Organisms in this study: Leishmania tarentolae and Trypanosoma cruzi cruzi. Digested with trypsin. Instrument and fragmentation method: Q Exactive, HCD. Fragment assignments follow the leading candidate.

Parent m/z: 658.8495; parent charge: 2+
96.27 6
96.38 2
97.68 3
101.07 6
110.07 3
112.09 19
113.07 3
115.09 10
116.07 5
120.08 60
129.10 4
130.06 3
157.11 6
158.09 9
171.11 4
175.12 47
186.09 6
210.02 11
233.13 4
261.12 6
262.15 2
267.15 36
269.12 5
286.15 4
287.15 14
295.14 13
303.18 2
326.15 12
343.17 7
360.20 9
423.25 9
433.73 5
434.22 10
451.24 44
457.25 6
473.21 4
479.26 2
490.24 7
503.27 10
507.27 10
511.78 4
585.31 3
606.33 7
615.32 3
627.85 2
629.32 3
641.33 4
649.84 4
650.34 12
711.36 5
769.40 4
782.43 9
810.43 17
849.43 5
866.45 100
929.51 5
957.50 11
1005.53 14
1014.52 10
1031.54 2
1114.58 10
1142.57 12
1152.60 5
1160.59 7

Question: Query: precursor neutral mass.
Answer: Using (m/z − 1.00728) × 2, the mass is 1315.684 Da.

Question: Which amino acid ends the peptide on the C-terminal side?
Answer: Arginine (R)

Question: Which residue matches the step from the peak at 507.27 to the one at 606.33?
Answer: The gap equals 99.06 and corresponds to valine (V), which has a residue mass of 99.07.

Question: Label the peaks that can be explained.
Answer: {"175.12": "y1 +R", "303.18": "y2 +Q", "360.20": "y3 +G", "507.27": "y4 +F", "606.33": "y5 +V", "769.40": "y6 +Y", "866.45": "y7 +P", "433.73": "y7²⁺", "511.78": "y8²⁺ +R", "585.31": "y9²⁺ +F", "295.14": "b2 +FF", "451.24": "b3 +R", "711.36": "b5 +PY", "810.43": "b6 +V", "957.50": "b7 +F", "479.26": "b7²⁺", "1014.52": "b8 +G", "1142.57": "b9 +Q", "157.11": "y1-H2O", "158.09": "y1-NH3", "286.15": "y2-NH3", "343.17": "y3-NH3", "490.24": "y4-NH3", "849.43": "y7-NH3", "1005.53": "y8-NH3", "503.27": "y8-NH3²⁺", "1152.60": "y9-NH3", "434.22": "b3-NH3", "267.15": "a2", "423.25": "a3", "782.43": "a6", "929.51": "a7", "1114.58": "a9", "649.84": "precursor-H2O²⁺", "650.34": "precursor-NH3²⁺", "186.09": "GQ internal", "233.13": "PY-CO internal", "261.12": "PY internal", "101.07": "Imm-Q", "112.09": "Imm-R-NH3", "120.08": "Imm-F"}

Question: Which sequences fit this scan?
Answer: FFRPYVFGQR
Assignment confidence: confident
Other possibilities: none close

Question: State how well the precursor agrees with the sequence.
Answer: That is an error of +1.4 ppm, since the calculated m/z is 658.8486.

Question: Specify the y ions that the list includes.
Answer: y1, y2, y3, y4, y5, y6, y7, y8 and y9.